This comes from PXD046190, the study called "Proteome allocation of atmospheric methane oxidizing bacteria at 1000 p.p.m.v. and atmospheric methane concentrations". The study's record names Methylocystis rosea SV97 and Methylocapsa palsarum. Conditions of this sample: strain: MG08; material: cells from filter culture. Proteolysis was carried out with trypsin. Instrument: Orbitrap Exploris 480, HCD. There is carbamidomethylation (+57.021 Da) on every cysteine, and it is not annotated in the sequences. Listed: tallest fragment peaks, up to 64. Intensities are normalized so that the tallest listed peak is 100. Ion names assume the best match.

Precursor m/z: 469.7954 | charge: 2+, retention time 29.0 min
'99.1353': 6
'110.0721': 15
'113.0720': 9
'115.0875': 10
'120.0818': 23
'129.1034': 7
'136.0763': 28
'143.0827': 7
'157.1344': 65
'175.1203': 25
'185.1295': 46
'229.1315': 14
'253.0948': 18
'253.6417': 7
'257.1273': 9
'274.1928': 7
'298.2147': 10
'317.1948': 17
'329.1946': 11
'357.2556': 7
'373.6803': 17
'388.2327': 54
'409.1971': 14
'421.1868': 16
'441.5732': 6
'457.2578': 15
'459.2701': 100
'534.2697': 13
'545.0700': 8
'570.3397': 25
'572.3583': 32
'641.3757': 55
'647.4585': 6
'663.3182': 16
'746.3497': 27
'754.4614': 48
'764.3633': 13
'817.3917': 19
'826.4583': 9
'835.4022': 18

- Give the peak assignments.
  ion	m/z
y1	175.1203
y3	329.1946
y4	457.2578
y4++	229.1315
y5	570.3397
y6	641.3757
y7	754.4614
b2	185.1295
b3	298.2147
a2	157.1344

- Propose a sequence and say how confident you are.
  ALLALQGPR (99%)

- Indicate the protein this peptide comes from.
  aminomethyltransferase (gcvT, A0A3G8M857, Methylocystis rosea), residues 155 to 163.